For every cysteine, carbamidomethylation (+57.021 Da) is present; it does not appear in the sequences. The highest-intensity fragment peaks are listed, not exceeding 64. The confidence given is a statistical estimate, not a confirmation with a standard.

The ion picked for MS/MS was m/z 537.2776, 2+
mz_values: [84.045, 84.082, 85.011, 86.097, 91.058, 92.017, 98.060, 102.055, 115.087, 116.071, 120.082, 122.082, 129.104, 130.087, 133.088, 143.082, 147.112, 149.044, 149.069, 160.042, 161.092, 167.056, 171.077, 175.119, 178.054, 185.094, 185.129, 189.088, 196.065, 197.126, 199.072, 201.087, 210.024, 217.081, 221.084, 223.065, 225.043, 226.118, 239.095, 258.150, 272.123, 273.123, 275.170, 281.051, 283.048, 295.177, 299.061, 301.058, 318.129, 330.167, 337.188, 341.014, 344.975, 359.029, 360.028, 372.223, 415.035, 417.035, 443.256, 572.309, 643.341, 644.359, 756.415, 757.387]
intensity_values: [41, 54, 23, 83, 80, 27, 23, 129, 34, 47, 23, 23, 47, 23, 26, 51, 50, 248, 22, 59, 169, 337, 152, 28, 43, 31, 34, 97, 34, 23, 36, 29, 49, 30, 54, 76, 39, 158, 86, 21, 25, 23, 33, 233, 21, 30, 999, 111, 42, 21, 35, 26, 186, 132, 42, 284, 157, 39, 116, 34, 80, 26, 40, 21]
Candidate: TSELAEAPQK - confident, 99%
Modified residues: none
Theoretical neutral mass: 1072.5401 Da
Error: +0.6 ppm
Share of listed intensity explained: 29%
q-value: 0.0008
From protein: Girdin (Ccdc88a, Q5SNZ0)
Taxon: Mus musculus
Neutral mass: 1072.541 Da
Order not shown by the fragments: T1-S2
Fragment annotation: y3 = 372.223; a2 = 161.092; b2-H2O = 171.077; immonium E = 102.055; y4 = 443.256; b2 = 189.088; immonium L/I = 86.097; y6 = 643.341; immonium K-NH3 = 84.082; y1 = 147.112; y1-H2O = 129.104; b3 = 318.129; immonium E-H2O = 84.045; y7 = 756.415; y5 = 572.309; y2 = 275.170; internal AEA = 272.123; y1-NH3 = 130.087; y2-NH3 = 258.150; internal SEL = 330.167

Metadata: Taxonomy: Mus musculus. Proteolysis: trypsin. Spectra from LTQ Orbitrap Velos, fragmentation method HCD.